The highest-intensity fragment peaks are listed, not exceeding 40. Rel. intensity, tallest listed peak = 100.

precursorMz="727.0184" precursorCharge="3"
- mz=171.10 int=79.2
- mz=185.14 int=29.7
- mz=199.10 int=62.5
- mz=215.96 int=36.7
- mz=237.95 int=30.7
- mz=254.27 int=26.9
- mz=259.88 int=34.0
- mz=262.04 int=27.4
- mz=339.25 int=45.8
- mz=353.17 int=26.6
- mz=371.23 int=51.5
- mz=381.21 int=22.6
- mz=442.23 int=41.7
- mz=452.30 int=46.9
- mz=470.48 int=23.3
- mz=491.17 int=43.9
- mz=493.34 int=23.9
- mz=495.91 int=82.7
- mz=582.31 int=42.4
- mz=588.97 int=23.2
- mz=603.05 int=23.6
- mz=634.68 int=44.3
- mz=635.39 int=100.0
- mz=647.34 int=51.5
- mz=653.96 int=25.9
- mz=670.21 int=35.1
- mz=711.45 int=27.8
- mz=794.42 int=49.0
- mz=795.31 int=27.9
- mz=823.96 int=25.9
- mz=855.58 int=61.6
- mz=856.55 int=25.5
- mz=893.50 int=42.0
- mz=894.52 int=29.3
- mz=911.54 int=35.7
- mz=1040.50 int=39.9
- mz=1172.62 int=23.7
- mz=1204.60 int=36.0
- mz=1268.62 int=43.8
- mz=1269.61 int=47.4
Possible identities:
- VVISAPSADAPMFVM(ox)GVNDDK, 99%
PTMs: oxidation on M15; Calculated monoisotopic mass: 2178.0337 Da; Precursor mass error: -0.1 ppm; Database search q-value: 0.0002; Protein: Glyceraldehyde-3-phosphate dehydrogenase (Ccel_2275, B8I4V8); Residues: 118-138; Precursor neutral mass: 2178.033 Da
Peak annotations: b11-H2O^2 = 495.91, a2 = 171.10, b2 = 199.10, y16^2 = 855.58, y6 = 647.34, y7 = 794.42, b5-H2O = 452.30, y11^2 = 634.68, y4 = 491.17, y11 = 1268.62, y8 = 893.50, y9 = 1040.50, b10 = 911.54, y12^2 = 670.21, y8+i = 894.52, y7+i = 795.31, y2 = 262.04, b5 = 470.48, b4-H2O = 381.21

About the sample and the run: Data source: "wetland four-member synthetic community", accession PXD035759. Sample details: organism: Ruminiclostridium cellulolyticum + Desulfovibrio vulgaris + Methanospirillum hungatei + Methanosaeta concilii; strain: H10 + Hildenborough + JF-1 + GP6; material: cells (quad-culture cell pellet); medium: modified VM medium with 10 g/L cellulose. Protease used: trypsin. Fragmentation by HCD; spectra measured on LTQ Orbitrap Elite. Fragment masses are of low resolution, good to about 0.5 m/z.